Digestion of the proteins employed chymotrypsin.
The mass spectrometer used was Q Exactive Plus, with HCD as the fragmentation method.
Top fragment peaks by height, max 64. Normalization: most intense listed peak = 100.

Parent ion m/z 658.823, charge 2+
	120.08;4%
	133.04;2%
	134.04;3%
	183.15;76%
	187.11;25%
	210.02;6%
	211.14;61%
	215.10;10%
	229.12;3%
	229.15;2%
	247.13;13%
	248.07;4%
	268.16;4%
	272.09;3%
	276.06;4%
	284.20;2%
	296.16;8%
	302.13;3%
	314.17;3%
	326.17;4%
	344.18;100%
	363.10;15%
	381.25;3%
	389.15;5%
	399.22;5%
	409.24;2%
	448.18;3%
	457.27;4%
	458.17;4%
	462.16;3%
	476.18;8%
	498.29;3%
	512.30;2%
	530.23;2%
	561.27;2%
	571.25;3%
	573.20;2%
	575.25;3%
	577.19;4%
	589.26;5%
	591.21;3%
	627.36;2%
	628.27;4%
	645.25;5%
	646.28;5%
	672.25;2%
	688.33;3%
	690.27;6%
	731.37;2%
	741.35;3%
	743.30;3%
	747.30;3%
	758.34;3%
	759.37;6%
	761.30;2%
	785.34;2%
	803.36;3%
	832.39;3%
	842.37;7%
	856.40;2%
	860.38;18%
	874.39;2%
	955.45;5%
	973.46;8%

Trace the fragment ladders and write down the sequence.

The precursor ion (m/z 658.823, charge 2+) has a neutral mass of 1315.631 Da.

In the y series, reading runs from the C-terminus and begins at water plus a proton (19.018):
y1 134.04: +115.02 = D
y2 247.13: +113.09 = L/I
y3 344.18: +97.05 = P
y4 457.27: +113.09 = L/I
y6 627.36: +170.09 = tentatively A + V, or G + L/I, order unknown
From: last y ion; to: whole peptide (MH+); difference: 689.28 = an unassigned stretch

b series read N-terminus first; origin at a proton (1.007):
b2 215.10: +214.09 = tentatively D + V, order unknown
b3 302.13: +87.03 = S
b4 462.16: +160.03 = C(+57.02)
b5 577.19: +115.03 = D
b6 690.27: +113.08 = L/I
b7 803.36: +113.09 = L/I
b8 860.38: +57.02 = G
b9 973.46: +113.08 = L/I
Final b -> MH+ less water: 325.17 = an unassigned stretch

What the steps support is [214.09 Da]SC(+57.02)DLLGLPLD; they leave the rest open. Mass does not tell L from I, so L stands for either.

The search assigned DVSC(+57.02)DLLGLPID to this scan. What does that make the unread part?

- DV: calculated 214.095, observed 214.09
Calculated mass 1315.633 Da; observed 1315.631 Da.

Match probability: 99%
Assigned peaks: 134.04 (y1), 247.13 (y2), 344.18 (y3), 457.27 (y4), 627.36 (y6), 215.10 (b2), 302.13 (b3), 462.16 (b4), 577.19 (b5), 690.27 (b6), 803.36 (b7), 860.38 (b8), 973.46 (b9), 229.12 (y2-H2O), 326.17 (y3-H2O), 785.34 (b7-H2O), 842.37 (b8-H2O), 955.45 (b9-H2O), 187.11 (a2), 832.39 (a8), 183.15 (LP-CO internal), 211.14 (LP internal), 248.07 (SC(+57.02) internal), 268.16 (GLP internal), 276.06 (C(+57.02)D internal), 284.20 (LLG internal), 363.10 (SC(+57.02)D internal), 389.15 (C(+57.02)DL internal), 399.22 (DLLG internal), 476.18 (SC(+57.02)DL internal), 133.04 (immonium C(cam))